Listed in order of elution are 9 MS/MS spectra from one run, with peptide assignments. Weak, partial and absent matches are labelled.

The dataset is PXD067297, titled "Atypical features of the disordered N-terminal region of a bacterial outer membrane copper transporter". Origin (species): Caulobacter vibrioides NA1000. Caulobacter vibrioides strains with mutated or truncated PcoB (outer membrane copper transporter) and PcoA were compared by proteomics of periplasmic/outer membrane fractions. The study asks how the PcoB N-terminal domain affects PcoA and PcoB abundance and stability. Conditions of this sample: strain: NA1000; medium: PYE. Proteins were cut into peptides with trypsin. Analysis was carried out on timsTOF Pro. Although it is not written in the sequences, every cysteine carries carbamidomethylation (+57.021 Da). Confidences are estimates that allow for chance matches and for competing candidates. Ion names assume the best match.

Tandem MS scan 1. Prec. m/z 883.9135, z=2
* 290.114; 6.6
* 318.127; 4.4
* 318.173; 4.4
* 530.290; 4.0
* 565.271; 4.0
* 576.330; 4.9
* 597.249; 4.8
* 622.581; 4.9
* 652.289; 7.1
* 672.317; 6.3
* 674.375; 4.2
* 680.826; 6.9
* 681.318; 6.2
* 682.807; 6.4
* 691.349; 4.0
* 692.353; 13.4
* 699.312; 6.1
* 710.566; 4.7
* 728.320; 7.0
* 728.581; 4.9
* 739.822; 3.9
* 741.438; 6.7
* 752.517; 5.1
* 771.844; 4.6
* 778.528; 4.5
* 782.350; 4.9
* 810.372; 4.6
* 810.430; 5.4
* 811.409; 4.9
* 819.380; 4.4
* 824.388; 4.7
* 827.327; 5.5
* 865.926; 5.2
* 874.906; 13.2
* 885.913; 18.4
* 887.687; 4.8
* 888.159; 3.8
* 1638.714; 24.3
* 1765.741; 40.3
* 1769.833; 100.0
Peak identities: 565.271 (y5); 652.289 (y6 +S); 1638.714 (y15); 576.330 (b6); 691.349 (b7 +D); 680.826 (b13²⁺); 810.372 (b15²⁺ +MK); 672.317 (b13-NH3²⁺); 874.906 (precursor-H2O²⁺)
Top candidate: KPAAHADFNYSTGMKE
Estimated probability: 0.85
Could also be: another sequence or form [0.15]
PTMs: none
Source protein: Cytochrome c2 (CCNA_03030, A0A0H3CC26)
Observed mass: 1765.812 Da
Order not shown by the fragments: P2-A6, F8-Y10, T12-G13, M14-K15

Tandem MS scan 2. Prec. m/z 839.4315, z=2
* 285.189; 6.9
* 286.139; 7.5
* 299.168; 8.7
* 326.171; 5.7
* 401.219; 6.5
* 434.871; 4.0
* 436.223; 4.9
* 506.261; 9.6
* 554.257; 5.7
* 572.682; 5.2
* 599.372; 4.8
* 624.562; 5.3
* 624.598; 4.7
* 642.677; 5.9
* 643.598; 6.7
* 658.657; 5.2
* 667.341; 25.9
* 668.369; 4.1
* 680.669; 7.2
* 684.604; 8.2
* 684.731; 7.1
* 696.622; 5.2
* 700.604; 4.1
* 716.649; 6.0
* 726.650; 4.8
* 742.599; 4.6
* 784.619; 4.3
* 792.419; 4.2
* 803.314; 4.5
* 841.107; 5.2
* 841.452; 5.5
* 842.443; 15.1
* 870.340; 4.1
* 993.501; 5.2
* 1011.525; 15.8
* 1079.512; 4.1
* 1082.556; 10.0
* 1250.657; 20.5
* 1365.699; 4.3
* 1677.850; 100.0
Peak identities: 599.372 (y5); 1011.525 (y9); 506.261 (y9²⁺); 1082.556 (y10 +A); 1250.657 (y12 +PA); 1365.699 (y13 +D); 667.341 (b8); 1079.512 (b12); 993.501 (y9-H2O); 286.139 (internal GLD); 326.171 (internal LDP)
Top candidate: AAGLDPAAPEDAAQKPR
Estimated probability: 0.80
Could also be: another sequence or form [0.20]
Observed mass: 1676.848 Da

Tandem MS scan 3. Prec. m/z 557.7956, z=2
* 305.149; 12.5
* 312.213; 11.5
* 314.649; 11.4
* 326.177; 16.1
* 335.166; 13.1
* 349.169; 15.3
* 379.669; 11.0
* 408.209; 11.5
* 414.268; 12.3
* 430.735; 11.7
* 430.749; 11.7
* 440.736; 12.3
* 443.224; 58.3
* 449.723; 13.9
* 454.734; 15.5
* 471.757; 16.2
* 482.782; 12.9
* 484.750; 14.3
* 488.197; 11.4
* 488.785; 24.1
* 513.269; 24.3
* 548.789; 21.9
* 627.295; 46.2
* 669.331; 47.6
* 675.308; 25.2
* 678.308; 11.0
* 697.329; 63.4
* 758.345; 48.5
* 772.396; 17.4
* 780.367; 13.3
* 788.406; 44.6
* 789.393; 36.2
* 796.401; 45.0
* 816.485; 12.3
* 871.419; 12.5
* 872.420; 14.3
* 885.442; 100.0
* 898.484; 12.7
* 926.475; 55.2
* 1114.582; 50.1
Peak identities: 326.177 (y3 +HVA); 675.308 (y6 +YDA); 788.406 (y7 +L); 885.442 (y8 +P); 443.224 (y8²⁺); 926.475 (b8); 513.269 (b9²⁺ +V); 484.750 (y9-H2O²⁺); 772.396 (b7-NH3); 454.734 (b8-H2O²⁺); 548.789 (precursor-H2O²⁺); 1114.582 (precursor); 697.329 (internal PLYDAH)
Top candidate: KTPLYDAHVA
Estimated probability: 0.99
PTMs: none
Source protein: aminomethyltransferase (gcvT, A0A0H3CD57)
Observed mass: 1113.577 Da
Order not shown by the fragments: K1-T2, Y5-A7

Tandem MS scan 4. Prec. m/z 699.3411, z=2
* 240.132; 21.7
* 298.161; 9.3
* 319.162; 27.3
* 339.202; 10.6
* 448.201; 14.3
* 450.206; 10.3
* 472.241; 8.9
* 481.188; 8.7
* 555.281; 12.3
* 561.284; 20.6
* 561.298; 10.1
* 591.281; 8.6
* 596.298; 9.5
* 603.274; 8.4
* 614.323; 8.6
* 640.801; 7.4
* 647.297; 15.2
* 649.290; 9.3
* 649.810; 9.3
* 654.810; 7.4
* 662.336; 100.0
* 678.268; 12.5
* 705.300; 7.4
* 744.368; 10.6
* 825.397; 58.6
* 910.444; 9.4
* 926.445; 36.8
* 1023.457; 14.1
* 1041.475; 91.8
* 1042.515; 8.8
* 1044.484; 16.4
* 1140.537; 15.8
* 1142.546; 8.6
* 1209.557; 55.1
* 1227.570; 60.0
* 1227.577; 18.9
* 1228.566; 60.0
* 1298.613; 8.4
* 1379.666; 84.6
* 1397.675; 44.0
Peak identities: 319.162 (y3 +DGK); 448.201 (y4 +Q[Deamidated]); 561.284 (y5 +L); 662.336 (y6 +T); 825.397 (y7 +Y); 926.445 (y8 +T); 1041.475 (y9 +D); 1140.537 (y10 +V); 1227.577 (y11 +S); 1298.613 (y12 +A); 649.810 (y12²⁺); 472.241 (b5); 1023.457 (y9-H2O); 1209.557 (y11-H2O); 640.801 (y12-H2O²⁺); 240.132 (b3-H2O); 339.202 (b4-H2O); 555.281 (b6-H2O); 1397.675 (precursor)
Top candidate: VASVDTYTLQ[Deamidated]DGK
Estimated probability: 0.99
PTMs: deamidation on Q10
Source protein: Beta-barrel assembly machine (BAM) protein BamE (bamE, A0A0H3C826)
Observed mass: 1396.668 Da
Order not shown by the fragments: D11-K13

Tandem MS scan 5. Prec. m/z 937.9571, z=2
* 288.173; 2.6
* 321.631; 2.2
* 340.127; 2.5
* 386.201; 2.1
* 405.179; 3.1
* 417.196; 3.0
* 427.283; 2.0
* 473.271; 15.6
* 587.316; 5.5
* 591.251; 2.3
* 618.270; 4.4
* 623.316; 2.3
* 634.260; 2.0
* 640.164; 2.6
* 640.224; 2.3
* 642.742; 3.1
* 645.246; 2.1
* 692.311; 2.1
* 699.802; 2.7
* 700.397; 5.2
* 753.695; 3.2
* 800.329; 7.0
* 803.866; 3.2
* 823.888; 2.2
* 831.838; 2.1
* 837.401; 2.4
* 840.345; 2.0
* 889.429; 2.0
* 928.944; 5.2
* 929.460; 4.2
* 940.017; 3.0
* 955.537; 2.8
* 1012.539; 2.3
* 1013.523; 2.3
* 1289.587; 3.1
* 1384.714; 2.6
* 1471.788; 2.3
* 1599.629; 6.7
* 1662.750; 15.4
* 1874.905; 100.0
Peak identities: 473.271 (y5); 587.316 (y6 +N); 700.397 (y7 +I); 1012.539 (y11); 1662.750 (y18); 618.270 (b6); 928.944 (precursor-H2O²⁺); 1874.905 (precursor); 386.201 (internal ASIN)
Top candidate: VIGGCMGSTGPASINPATGK
Estimated probability: 0.90
PTMs: only the fixed ones
Source protein: Homoserine O-acetyltransferase (metXA, B8GZZ0)
Observed mass: 1873.900 Da
Order not shown by the fragments: V1-I2, G3-M6, G7-T9, G10-S13, P16-K20

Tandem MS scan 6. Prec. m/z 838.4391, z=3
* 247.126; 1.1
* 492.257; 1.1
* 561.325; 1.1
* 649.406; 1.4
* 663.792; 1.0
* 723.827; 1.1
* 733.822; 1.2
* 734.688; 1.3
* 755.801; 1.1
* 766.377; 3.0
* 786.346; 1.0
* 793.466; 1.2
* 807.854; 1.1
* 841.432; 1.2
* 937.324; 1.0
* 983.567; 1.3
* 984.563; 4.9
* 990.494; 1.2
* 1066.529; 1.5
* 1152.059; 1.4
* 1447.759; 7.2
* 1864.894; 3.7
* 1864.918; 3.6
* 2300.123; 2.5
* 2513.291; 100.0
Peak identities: 983.567 (y9); 1447.759 (y13); 1864.894 (y17); 649.406 (b6); 1066.529 (b10); 2513.291 (precursor)
Top candidate: LVVSHLACADTPEHPLNATQLAR
Estimated probability: 0.60
Could also be: another sequence or form [0.40]
Observed mass: 2512.295 Da

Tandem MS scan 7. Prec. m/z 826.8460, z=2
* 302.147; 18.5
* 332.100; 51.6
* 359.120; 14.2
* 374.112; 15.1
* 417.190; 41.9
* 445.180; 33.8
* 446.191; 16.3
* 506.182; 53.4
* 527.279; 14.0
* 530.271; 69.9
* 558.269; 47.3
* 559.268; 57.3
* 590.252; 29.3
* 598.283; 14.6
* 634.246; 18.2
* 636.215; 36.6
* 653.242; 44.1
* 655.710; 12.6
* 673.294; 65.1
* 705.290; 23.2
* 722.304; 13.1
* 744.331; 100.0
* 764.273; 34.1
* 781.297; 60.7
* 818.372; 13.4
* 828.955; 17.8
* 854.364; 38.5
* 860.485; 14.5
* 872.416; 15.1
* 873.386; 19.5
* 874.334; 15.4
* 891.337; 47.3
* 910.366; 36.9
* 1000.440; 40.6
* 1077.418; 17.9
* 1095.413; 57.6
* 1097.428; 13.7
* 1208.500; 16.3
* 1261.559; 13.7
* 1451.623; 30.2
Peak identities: 653.242 (y5); 781.297 (y6 +Q); 1095.413 (y9 +DAQ); 1208.500 (y10 +L); 332.100 (b3 +GCN); 445.180 (b4 +I); 558.269 (b5 +L); 673.294 (b6 +D); 744.331 (b7 +A); 1000.440 (b9 +QQ); 636.215 (y5-NH3); 764.273 (y6-NH3); 891.337 (y7-H2O); 417.190 (a4); 530.271 (a5); 359.120 (internal DDQ); 506.182 (internal QFDD)
Top candidate: GCNILDAQQFDDQE
Estimated probability: 0.99
PTMs: only the fixed ones
Source protein: Formyltetrahydrofolate deformylase (purU, A0A0H3CE68)
Observed mass: 1651.677 Da
Order not shown by the fragments: G1-N3, F10-E14

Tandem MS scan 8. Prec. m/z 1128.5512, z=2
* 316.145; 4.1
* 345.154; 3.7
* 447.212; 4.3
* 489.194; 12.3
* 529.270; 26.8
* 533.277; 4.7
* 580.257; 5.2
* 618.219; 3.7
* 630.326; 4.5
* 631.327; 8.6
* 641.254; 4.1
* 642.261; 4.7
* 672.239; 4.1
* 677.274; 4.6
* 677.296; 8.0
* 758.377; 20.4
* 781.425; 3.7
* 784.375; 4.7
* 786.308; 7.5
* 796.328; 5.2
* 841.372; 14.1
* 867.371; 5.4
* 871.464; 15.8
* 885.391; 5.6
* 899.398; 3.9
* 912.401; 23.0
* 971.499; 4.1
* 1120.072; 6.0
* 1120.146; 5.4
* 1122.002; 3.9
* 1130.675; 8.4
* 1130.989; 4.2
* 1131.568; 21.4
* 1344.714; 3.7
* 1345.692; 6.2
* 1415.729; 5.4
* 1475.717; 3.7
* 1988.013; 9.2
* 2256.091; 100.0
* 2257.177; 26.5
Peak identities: 529.270 (y4); 630.326 (y5 +T); 758.377 (y6 +Q); 871.464 (y7 +I); 1344.714 (y11); 1415.729 (y12 +A); 316.145 (b3 +TVD); 580.257 (b5 +TY); 841.372 (b7 +NF); 912.401 (b8 +A); 677.274 (b6-NH3); 2256.091 (precursor)
Top candidate: TVDTYNFAPVNYIQTPQER
Estimated probability: 0.90
PTMs: none
Source protein: TonB-dependent receptor (CCNA_02910, A0A0H3CBS1)
Observed mass: 2255.088 Da
Order not shown by the fragments: T1-D3, T4-Y5, N6-F7, P9-Y12, P16-R19

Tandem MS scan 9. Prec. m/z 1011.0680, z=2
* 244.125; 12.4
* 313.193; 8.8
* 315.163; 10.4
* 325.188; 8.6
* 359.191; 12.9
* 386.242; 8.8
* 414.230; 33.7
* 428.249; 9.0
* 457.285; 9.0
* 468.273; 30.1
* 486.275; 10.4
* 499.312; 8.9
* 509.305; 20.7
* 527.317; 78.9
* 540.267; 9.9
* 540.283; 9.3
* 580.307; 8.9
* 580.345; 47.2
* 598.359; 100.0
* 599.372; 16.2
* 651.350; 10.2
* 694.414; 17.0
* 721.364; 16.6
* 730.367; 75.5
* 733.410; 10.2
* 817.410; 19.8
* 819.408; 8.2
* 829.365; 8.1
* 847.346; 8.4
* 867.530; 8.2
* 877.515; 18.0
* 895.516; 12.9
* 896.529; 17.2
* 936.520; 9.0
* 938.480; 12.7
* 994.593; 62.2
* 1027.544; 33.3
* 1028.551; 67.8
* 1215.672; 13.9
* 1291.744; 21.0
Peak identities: 730.367 (y9); 817.410 (y10 +S); 1027.544 (y12 +PL); 244.125 (b3 +AAT); 315.163 (b4 +A); 414.230 (b5 +V); 527.317 (b6 +I); 598.359 (b7 +A); 895.516 (b10 +PSL); 994.593 (b11 +V); 1291.744 (b14 +PLS); 359.191 (y4-H2O); 509.305 (b6-H2O); 580.345 (b7-H2O); 877.515 (b10-H2O)
Top candidate: AATAVIAPSLVPLSPGAGASVTA
Estimated probability: 0.90
PTMs: none
Source protein: ATP-dependent zinc metalloprotease FtsH (ftsH, B8H444)
Observed mass: 2020.121 Da
Order not shown by the fragments: A1-T3, P8-L10, P12-L13, P15-A23